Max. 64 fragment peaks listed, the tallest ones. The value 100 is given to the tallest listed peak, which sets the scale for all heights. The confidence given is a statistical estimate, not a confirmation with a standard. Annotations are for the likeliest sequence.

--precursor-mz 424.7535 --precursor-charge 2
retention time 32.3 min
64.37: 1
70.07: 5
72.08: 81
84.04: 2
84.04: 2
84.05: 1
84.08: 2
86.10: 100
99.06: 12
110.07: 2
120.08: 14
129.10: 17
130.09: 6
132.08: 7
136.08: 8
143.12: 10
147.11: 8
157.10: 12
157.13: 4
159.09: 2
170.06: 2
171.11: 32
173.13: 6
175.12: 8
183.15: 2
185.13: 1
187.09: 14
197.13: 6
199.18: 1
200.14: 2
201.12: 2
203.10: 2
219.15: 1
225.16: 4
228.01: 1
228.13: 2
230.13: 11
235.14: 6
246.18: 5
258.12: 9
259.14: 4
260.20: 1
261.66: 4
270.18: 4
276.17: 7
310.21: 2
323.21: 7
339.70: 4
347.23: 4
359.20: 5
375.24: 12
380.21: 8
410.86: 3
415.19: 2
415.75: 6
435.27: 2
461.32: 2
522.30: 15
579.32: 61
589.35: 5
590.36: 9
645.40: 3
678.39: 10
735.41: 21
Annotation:
m/z 86.10: Imm-L/I
m/z 72.08: Imm-V
m/z 579.32: y5
m/z 171.11: b2
m/z 735.41: y7
m/z 129.10: internal GV-CO
m/z 522.30: y4
m/z 120.08: Imm-F
m/z 157.10: internal GV
m/z 375.24: y3
m/z 678.39: y6
m/z 143.12: a2
m/z 175.12: y1
m/z 276.17: y2
m/z 415.75: precursor-H2O^2
m/z 173.13: internal VT-CO
m/z 339.70: y6^2
m/z 270.18: b3
m/z 261.66: y4^2
m/z 259.14: y2-NH3
m/z 201.12: internal VT
Top candidate: LGVGFVTR
Confidence: 0.99
Alternative assignments: none close
PTMs: none
Theoretical neutral mass: 847.4916 Da
Mass error: +1.0 ppm
Share of listed intensity explained: 70%
Cleavages seen: 7 of 7
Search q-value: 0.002
Protein's organism: Psylliodes chrysocephalus

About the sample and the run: Sample from Psylliodes chrysocephalus. Conditions of this sample: material: whole body, adult females (pool of 4). The digest was prepared with trypsin. These are HCD spectra acquired on Q Exactive.